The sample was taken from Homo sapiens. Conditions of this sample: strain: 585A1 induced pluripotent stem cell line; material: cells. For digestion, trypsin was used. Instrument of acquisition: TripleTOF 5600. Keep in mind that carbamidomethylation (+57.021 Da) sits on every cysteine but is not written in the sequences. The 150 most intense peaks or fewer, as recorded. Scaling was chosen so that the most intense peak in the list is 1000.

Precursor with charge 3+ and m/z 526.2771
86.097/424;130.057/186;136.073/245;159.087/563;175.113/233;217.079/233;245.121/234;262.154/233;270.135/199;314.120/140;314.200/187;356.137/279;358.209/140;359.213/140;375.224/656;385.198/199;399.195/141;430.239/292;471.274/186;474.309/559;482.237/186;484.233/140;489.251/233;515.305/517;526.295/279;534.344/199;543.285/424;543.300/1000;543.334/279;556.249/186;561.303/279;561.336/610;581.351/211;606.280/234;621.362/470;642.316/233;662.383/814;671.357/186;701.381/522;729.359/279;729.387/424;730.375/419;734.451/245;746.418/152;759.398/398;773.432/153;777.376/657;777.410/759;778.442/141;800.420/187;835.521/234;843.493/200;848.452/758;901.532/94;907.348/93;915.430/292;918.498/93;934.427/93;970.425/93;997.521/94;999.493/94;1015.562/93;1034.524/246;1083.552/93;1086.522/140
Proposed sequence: RAFPAWADTSVLSR [near certain]
Formula: C71H109N21O20
Calculated monoisotopic mass: 1575.8158 Da
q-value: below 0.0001
From protein: Methylmalonate-semialdehyde/malonate-semialdehyde dehydrogenase [acylating], mitochondrial (ALDH6A1, Q02252)
Position in protein: 88-101
Measured neutral mass: 1575.809 Da
Stretches of unproven order: R1-A5, V11-L12, S13-R14
Peak assignments: 86.097: imm(L/I), 245.121: y2-NH3, 262.154: y2, 358.209: y3-NH3, 474.309: y4, 515.305: a5, 543.300: b5, 543.334: y5-H2O, 561.336: y5, 662.383: y6, 729.387: b6, 759.398: y7-H2O, 777.410: y7, 800.420: b7, 848.452: y8, 915.430: b8, 1034.524: y9, 1086.522: b10-NH3